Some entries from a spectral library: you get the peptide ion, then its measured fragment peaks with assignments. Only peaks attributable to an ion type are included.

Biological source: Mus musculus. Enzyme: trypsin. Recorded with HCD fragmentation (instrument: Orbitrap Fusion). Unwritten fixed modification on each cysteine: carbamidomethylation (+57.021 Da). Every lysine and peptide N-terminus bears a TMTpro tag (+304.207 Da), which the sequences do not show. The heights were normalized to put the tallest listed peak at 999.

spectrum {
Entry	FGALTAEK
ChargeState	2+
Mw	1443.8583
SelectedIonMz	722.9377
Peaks
m_z:120.081; h:165; annotation:imm. F
m_z:305.216; h:600; annotation:whole tag
m_z:424.289; h:136; annotation:a1
m_z:451.321; h:999; annotation:y1
m_z:452.285; h:371; annotation:b1
m_z:509.306; h:300; annotation:b2
m_z:580.351; h:414; annotation:b3
m_z:651.402; h:209; annotation:y3
m_z:693.430; h:394; annotation:b4
m_z:713.932; h:134; annotation:prec-H2O++
m_z:752.448; h:394; annotation:y4
m_z:794.476; h:484; annotation:b5
m_z:847.498; h:105; annotation:b6-H2O
m_z:936.565; h:149; annotation:y6
m_z:993.592; h:293; annotation:y7
m_z:994.558; h:376; annotation:b7
}
Match confidence: very strong, 99%